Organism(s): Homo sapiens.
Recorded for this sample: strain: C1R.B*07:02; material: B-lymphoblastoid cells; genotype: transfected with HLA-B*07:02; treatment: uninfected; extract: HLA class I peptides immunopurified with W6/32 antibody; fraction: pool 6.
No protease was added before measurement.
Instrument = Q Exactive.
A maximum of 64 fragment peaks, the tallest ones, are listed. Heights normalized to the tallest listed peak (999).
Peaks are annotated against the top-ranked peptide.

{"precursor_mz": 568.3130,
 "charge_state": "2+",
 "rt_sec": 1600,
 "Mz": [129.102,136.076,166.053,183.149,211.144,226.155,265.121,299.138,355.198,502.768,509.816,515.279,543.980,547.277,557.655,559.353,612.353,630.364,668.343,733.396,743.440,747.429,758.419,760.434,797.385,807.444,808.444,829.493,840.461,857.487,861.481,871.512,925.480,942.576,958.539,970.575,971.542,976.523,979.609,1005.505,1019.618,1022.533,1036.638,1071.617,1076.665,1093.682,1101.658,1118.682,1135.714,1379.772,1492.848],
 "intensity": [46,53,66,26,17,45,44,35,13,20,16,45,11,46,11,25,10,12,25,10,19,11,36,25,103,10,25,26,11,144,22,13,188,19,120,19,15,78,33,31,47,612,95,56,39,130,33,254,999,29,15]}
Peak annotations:
- y1, 166.053
- y2, 265.121
- y5, 668.343
- y6, 797.385
- y7, 925.480
- y8, 1022.533
- b2, 211.144
- b6, 743.440
- b8, 970.575
- y7-CH4SO, 861.481
- y8-CH4SO, 958.539
- y8-NH3, 1005.505
- y8-H2O^2+, 502.768
- a2, 183.149
- a8, 942.576
- internal PKE, 355.198
- internal PKEKF, 630.364
- internal PKEKFQ, 758.419
Match: IPKEKFQVM[+15.9949]
Confidence: 99%
Modifications: oxidation on M9 | Calculated mass: 1134.6107 Da | Explained intensity: 36% | Bonds covered: 7 of 8 | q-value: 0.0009 | From protein: Transforming growth factor-beta receptor-associated protein 1 (TGFBRAP1, Q8WUH2) | Residues: 340-348 | Species: Homo sapiens | Order not fixed by the main ion series: K5-F6